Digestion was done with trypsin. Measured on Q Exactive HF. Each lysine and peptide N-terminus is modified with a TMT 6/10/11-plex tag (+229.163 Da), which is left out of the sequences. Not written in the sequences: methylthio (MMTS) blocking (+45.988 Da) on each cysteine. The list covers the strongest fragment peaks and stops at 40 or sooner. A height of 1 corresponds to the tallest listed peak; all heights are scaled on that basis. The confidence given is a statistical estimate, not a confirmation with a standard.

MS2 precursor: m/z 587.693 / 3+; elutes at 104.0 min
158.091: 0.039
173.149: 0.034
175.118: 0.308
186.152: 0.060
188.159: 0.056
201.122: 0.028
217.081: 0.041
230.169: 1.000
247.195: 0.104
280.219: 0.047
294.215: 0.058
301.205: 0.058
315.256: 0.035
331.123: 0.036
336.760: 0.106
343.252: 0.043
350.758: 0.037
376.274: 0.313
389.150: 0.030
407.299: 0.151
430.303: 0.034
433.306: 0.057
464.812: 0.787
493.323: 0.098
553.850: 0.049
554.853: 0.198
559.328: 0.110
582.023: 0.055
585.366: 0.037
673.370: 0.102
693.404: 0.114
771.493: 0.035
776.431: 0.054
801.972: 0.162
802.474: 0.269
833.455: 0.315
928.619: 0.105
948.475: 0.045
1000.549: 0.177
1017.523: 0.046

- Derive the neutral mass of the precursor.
  Multiplying (m/z − 1.00728) by 3 gives a neutral mass of 1760.057 Da.

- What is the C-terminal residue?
  That is lysine (K).

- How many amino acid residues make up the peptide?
  The peptide has 10 residues.

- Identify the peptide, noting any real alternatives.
  KLLDGPSTDK - high, 99%

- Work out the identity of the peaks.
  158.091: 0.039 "?"
173.149: 0.034 "?"
175.118: 0.308 "?"
186.152: 0.060 "?"
188.159: 0.056 "?"
201.122: 0.028 "?"
217.081: 0.041 "?"
230.169: 1.000 "intact tag"
247.195: 0.104 "?"
280.219: 0.047 "?"
294.215: 0.058 "b1++"
301.205: 0.058 "?"
315.256: 0.035 "?"
331.123: 0.036 "?"
336.760: 0.106 "?"
343.252: 0.043 "?"
350.758: 0.037 "b2++"
376.274: 0.313 "y1"
389.150: 0.030 "?"
407.299: 0.151 "b3++"
430.303: 0.034 "?"
433.306: 0.057 "?"
464.812: 0.787 "b4++"
493.323: 0.098 "b5++"
553.850: 0.049 "?"
554.853: 0.198 "?"
559.328: 0.110 "?"
582.023: 0.055 "?"
585.366: 0.037 "b7++"
673.370: 0.102 "?"
693.404: 0.114 "b9++"
771.493: 0.035 "?"
776.431: 0.054 "y5"
801.972: 0.162 "?"
802.474: 0.269 "?"
833.455: 0.315 "y6"
928.619: 0.105 "b4"
948.475: 0.045 "y7"
1000.549: 0.177 "?"
1017.523: 0.046 "?"

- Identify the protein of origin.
  Transcription elongation factor A protein 1 (Tcea1, P10711, Mus musculus), residues 75 to 84; it is shared, with other genes numbering 1.

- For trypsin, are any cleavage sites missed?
  1 found, after K1.

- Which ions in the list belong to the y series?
  y1, y5, y6 and y7.